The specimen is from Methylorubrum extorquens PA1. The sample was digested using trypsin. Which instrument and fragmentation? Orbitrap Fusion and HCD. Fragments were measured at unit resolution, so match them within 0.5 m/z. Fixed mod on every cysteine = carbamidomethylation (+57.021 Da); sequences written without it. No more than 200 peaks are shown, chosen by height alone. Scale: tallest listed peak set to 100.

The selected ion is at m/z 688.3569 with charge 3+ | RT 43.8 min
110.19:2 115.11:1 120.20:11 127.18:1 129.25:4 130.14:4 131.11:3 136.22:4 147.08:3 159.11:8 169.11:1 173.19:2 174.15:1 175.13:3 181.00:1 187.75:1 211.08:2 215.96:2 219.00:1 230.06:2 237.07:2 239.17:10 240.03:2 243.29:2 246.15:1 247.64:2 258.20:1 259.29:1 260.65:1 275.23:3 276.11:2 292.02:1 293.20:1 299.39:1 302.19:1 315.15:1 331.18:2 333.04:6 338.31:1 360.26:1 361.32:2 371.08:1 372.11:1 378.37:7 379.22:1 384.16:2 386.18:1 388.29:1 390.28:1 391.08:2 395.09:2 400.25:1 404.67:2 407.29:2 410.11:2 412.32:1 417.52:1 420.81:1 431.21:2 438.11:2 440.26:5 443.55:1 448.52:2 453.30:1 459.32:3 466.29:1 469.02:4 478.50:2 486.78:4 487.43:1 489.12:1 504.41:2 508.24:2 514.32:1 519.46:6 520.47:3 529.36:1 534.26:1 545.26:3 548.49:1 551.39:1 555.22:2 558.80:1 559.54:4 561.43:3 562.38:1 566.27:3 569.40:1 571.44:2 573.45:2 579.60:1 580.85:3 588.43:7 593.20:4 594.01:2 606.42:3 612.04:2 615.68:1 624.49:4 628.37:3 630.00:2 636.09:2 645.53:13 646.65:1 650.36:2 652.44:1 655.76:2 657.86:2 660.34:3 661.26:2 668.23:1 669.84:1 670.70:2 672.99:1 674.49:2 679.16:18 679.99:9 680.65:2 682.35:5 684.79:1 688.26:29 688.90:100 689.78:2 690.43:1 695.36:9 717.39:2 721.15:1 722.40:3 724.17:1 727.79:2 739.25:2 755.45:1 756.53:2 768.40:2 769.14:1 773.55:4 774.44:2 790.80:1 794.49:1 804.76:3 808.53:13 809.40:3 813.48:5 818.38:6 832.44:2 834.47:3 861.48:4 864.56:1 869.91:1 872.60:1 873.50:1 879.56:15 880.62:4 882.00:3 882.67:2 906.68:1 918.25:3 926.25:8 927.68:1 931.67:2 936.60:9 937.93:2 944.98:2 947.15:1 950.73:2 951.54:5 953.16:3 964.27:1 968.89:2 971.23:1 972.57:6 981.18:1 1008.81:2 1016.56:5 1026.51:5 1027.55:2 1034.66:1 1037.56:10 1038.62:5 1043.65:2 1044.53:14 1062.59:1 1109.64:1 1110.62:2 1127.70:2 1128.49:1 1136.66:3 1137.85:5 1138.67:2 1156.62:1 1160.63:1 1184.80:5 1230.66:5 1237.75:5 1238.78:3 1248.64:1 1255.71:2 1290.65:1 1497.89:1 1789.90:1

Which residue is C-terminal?
Lysine, K.

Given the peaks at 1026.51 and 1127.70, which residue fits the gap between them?
The difference is 101.19, which corresponds to threonine (T), residue mass 101.05.

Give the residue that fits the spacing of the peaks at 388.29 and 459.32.
Delta = 71.03; match: alanine (A) (residue mass 71.04).

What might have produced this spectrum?
SAAAHGAELAFTYQGEALKK (prob. 99%)

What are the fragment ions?
| m/z | ion |
|---|---|
| 110.19 | immonium H |
| 120.20 | immonium F |
| 136.22 | immonium Y |
| 147.08 | y1 |
| 159.11 | b2 |
| 230.06 | b3 |
| 275.23 | y2 |
| 388.29 | y3 |
| 438.11 | b5 |
| 440.26 | b10(2+) |
| 459.32 | y4 |
| 469.02 | y8(2+) |
| 519.46 | y9(2+) |
| 566.27 | b7 |
| 571.44 | y5-17 |
| 588.43 | y5 |
| 593.20 | y10(2+) |
| 645.53 | y6 |
| 646.65 | y6 13C |
| 695.36 | b8 |
| 755.45 | y7-18 |
| 756.53 | y7-17 |
| 773.55 | y7 |
| 774.44 | y7 13C |
| 808.53 | b9 |
| 809.40 | b9 13C |
| 813.48 | y15(2+) |
| 879.56 | b10 |
| 880.62 | b10 13C |
| 882.00 | y16(2+) |
| 936.60 | y8 |
| 953.16 | y18(2+) |
| 1026.51 | b11 |
| 1027.55 | b11 13C |
| 1037.56 | y9 |
| 1038.62 | y9 13C |
| 1109.64 | b12-18 |
| 1127.70 | b12 |
| 1184.80 | y10 |
| 1255.71 | y11 |
| 1290.65 | b13 |
| 1497.89 | y13 |